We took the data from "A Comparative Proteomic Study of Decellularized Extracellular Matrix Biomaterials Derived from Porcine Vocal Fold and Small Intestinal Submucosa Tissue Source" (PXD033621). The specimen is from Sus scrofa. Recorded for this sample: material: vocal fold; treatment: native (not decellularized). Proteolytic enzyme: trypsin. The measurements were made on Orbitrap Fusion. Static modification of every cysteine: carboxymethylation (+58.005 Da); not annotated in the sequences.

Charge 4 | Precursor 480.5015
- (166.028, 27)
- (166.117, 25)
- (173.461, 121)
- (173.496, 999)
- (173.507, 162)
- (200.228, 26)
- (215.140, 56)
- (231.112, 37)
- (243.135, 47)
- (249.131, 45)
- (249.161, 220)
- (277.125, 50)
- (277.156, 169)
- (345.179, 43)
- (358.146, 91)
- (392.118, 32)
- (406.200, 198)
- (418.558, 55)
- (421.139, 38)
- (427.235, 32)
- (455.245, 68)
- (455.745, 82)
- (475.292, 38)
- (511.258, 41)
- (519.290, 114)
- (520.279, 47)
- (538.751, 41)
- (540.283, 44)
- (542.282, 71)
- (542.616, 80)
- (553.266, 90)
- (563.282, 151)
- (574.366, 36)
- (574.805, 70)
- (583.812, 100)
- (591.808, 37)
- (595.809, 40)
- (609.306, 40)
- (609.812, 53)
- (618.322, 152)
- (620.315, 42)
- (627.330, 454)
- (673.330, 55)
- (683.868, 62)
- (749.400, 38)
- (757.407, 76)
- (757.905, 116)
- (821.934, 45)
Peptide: YLEFISEAIIQVLQSK plus a calcium ion in place of two protons (+37.947 Da), site not determined, probability 40%
Peaks accounted for:
mz,ion
249.161,a2
277.156,b2
345.179,y3-NH3
406.200,b3
475.292,y4
553.266,b4
574.366,y5
574.805,y10-H2O^2+
583.812,y10^2+
618.322,y11-H2O^2+
627.330,y11^2+
683.868,y12^2+
757.407,y13^2+
757.905,y13^2+ isotope
821.934,y14^2+